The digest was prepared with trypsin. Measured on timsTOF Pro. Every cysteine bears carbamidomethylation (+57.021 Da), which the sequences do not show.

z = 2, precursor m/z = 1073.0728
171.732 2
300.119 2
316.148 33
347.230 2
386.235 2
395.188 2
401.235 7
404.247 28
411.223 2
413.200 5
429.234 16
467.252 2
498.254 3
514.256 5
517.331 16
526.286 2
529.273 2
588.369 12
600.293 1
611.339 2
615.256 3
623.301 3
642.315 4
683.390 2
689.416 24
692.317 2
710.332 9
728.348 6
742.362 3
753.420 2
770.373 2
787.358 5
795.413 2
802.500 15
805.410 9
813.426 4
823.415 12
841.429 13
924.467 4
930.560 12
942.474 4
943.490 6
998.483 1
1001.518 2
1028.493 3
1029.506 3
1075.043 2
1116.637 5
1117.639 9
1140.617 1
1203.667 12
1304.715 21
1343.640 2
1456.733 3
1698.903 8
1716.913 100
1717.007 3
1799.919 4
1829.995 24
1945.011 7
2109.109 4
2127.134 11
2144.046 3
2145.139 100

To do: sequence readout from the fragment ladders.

Given a precursor m/z of 1073.0728 and a charge of 2+, the neutral mass equals 2144.131 Da.

y ions read from the C-terminal end; the starting point is water plus a proton (19.018):
y(n) 347.230: +328.212 = a gap (residues unknown)
y(n) 404.247: +57.017 = G
y(n) 517.331: +113.084 = L/I
y(n) 588.369: +71.038 = A
y(n) 689.416: +101.047 = T
y(n) 802.500: +113.084 = L/I
y(n) 930.560: +128.060 = Q
y(n) 1116.637: +186.077 = W
y(n) 1203.667: +87.030 = S
y(n) 1304.715: +101.048 = T
y(n) 1716.913: +412.198 = a gap (residues unknown)
y(n) 1829.995: +113.082 = L/I
y(n) 1945.011: +115.016 = D
Between the last y ion and the whole peptide (MH+): 200.13 = possibly L/I + S, or T + V

b series, reading in from the N-terminus, initial value a proton (1.007):
b(n) 316.148: +315.141 = possibly E + W
b(n) 429.234: +113.086 = L/I
b(n) 526.286: +97.052 = P
b(n) 728.348: +202.062 = possibly A + M, or D + S
b(n) 841.429: +113.081 = L/I
b(n) 942.474: +101.045 = T
b(n) 1029.506: +87.032 = S
b(n) 1343.640: +314.134 = possibly Q + W
b(n) 1456.733: +113.093 = L/I

That gives <gap 200.13>DLP<gap 202.062>LTSWQLTALG<gap 328.212>; these steps do not settle the rest. Mass does not tell L from I, so L stands for either.

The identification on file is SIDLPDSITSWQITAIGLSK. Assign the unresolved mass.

SI weighs 200.116, for the gap of 200.13.
DS weighs 202.059, for the gap of 202.062.
LSK weighs 328.211, for the gap of 328.212.
Its calculated mass is 2144.136 Da, and the precursor gives 2144.131.

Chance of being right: 99%
Marked peaks: 300.119 -> PDS internal, 316.148 -> b3, 347.230 -> y3, 386.235 -> y4-H2O, 401.235 -> a4, 404.247 -> y4, 411.223 -> b4-H2O, 413.200 -> LPDS internal, 429.234 -> b4, 517.331 -> y5, 526.286 -> b5, 529.273 -> WQIT internal, 588.369 -> y6, 623.301 -> b6-H2O, 689.416 -> y7, 710.332 -> b7-H2O, 728.348 -> b7, 802.500 -> y8, 823.415 -> b8-H2O, 841.429 -> b8, 924.467 -> b9-H2O, 930.560 -> y9, 942.474 -> b9, 1001.518 -> a10, 1029.506 -> b10, 1116.637 -> y10, 1203.667 -> y11, 1304.715 -> y12, 1343.640 -> b12, 1456.733 -> b13, 1698.903 -> y16-H2O, 1716.913 -> y16, 1829.995 -> y17, 1945.011 -> y18, 2145.139 -> precursor